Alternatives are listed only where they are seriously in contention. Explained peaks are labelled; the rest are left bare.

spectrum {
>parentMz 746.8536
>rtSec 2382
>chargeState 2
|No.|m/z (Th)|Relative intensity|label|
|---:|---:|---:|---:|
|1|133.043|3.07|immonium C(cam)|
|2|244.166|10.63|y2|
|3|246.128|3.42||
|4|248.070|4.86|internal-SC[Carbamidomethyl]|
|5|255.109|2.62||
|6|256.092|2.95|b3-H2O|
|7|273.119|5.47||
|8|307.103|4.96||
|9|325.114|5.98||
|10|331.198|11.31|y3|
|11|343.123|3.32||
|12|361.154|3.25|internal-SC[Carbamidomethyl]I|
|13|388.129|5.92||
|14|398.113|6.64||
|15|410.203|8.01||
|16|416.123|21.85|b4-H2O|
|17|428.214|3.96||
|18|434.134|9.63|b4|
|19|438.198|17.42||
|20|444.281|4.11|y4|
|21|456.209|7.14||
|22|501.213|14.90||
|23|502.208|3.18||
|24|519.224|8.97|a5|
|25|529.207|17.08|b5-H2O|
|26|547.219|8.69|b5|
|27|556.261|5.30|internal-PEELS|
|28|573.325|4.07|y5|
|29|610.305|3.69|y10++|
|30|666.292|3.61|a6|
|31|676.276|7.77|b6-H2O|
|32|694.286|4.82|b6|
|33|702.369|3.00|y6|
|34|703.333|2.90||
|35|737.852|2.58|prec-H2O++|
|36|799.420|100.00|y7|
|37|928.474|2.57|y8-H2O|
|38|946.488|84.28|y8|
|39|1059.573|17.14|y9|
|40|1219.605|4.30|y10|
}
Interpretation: EGSC[Carbamidomethyl]IFPEELSPK
Confidence: 99%
Chemical formula: C65H101N15O23S | Theoretical neutral mass: 1491.6915 Da | Precursor error: +0.7 ppm | Share of listed intensity explained: 78% | Measured neutral mass: 1491.693 Da | Order taken from the database: E1-S3, P12-K13

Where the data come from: The sample: run type: standard. The method of fragmentation was HCD. These are synthetic peptides, not a digest.